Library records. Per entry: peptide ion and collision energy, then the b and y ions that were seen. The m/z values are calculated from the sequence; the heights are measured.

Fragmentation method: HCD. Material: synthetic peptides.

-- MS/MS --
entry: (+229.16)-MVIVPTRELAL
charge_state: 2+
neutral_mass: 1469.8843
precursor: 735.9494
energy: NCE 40
M/Z,Intensity,label
203.139,5,y2
361.211,76,b1
460.279,65,b2
513.820,11,b7^2
555.848,4,y10^2
573.363,77,b3
578.341,10,b8^2
601.367,6,y5
634.884,7,b9^2
672.432,100,b4
799.467,33,y7
870.532,4,b6
898.536,23,y8
1011.620,25,y9
1110.688,29,y10

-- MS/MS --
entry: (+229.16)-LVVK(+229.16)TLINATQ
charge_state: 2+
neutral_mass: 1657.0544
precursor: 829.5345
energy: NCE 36
M/Z,Intensity,label
147.076,5,y1
248.124,5,y2
343.254,29,b1
442.323,25,b2
500.352,42,b5^2
541.391,14,b3
556.894,82,b6^2
613.436,60,b7^2
670.458,100,b8^2
705.976,57,b9^2
756.500,37,b10^2
898.649,7,b4
999.697,6,b5
1112.781,8,b6
1117.678,3,y8
1216.746,5,y9
1225.865,6,b7
1315.815,4,y10
1339.908,3,b8
1410.945,1,b9

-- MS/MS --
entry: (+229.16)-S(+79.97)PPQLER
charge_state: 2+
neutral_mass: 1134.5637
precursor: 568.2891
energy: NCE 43
M/Z,Intensity,label
175.119,100,y1
304.162,8,y2
321.682,3,y5^2
370.208,5,y6^2
397.169,39,b1
417.246,7,y3
494.221,2,b2
545.304,5,y4
642.357,34,y5
719.333,6,b4
739.410,85,y6

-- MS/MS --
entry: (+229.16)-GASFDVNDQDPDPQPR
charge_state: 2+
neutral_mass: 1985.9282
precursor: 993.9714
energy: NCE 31
M/Z,Intensity,label
272.172,3,y2
287.192,1,b1
358.229,3,b2
445.261,2,b3
497.283,100,y4
592.329,2,b4
707.356,13,b5
709.363,26,y6
806.425,3,b6
920.468,2,b7
952.448,3,y8
1035.495,7,b8
1163.553,1,b9
1278.580,11,b10
1280.587,1,y11
1490.660,4,b12

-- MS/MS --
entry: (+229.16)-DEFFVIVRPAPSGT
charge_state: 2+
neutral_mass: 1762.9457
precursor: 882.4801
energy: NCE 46
M/Z,Intensity,label
345.197,92,b1
361.172,5,y4
474.240,100,b2
529.262,1,y6
621.308,77,b3
685.363,27,y7
768.377,81,b4
784.431,8,y8
867.445,34,b5
897.515,7,y9
980.529,8,b6
996.584,5,y10
1079.597,2,b7
1143.652,3,y11
1290.720,2,y12
1419.763,2,y13

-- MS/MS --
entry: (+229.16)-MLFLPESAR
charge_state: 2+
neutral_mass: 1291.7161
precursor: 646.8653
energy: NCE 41
M/Z,Intensity,label
175.119,66,y1
246.156,8,y2
333.188,30,y3
361.211,67,b1
462.231,3,y4
474.295,73,b2
559.283,35,y5
621.363,100,b3
672.367,12,y6
734.447,55,b4
819.436,21,y7
932.520,24,y8
960.543,6,b6
1047.575,2,b7